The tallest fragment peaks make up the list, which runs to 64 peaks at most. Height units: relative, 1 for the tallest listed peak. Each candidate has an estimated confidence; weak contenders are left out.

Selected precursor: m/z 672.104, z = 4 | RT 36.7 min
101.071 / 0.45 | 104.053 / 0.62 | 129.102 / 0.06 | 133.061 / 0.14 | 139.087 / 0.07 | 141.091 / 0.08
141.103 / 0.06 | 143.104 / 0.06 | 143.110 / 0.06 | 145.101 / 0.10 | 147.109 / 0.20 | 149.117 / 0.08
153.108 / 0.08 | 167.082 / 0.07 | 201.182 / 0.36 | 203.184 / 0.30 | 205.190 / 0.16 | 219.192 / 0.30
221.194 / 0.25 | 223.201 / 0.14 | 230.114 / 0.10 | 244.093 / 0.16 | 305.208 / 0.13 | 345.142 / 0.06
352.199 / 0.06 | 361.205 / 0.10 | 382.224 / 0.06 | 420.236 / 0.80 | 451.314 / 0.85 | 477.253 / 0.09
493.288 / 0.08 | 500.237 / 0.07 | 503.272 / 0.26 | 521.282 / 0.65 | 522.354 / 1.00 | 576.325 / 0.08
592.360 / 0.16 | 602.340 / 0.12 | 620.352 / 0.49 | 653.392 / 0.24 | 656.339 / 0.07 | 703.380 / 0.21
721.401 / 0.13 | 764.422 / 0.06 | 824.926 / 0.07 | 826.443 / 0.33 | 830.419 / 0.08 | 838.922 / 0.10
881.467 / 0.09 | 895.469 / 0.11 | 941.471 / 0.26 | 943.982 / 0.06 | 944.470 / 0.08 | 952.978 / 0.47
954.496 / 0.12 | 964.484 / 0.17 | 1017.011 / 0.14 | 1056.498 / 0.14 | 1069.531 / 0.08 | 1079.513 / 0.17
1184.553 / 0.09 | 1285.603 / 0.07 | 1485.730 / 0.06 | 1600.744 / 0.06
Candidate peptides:
* (itraq8)-DTVTQDN(deam)GIRPSSLDQMAK(itraq8) - almost certain
Modifications: an iTRAQ 8-plex tag on the N-terminus, deamidation on N7 and an iTRAQ 8-plex tag on K19
Share of listed intensity explained: 64%
Bonds covered: 12 of 18
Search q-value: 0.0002
Precursor neutral mass: 2684.387 Da
Order not fixed by the main ion series: Q5-D6, G8-S13
Peak annotations:
451.314 y_1
522.354 y_2
653.392 y_3
420.236 b_1
521.282 b_2
620.352 b_3
721.401 b_4
964.484 b_6
1079.513 b_7
838.922 b_13++
895.469 b_14++
952.978 b_15++
1017.011 b_16++
764.422 y_4-NH3
503.272 b_2-H2O
602.340 b_3-H2O
703.380 b_4-H2O
1485.730 b_11-NH3
830.419 b_13-NH3++
943.982 b_15-H2O++
944.470 b_15-NH3++
493.288 a_2
592.360 a_3
230.114 internal TQ
244.093 internal QD
345.142 internal TQD
101.071 imm(Q)
104.053 imm(M)

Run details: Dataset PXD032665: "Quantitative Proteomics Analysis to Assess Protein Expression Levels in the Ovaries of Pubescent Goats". Sample organism: Capra hircus. Proteins were digested with trypsin. The instrument in this experiment was Q Exactive HF.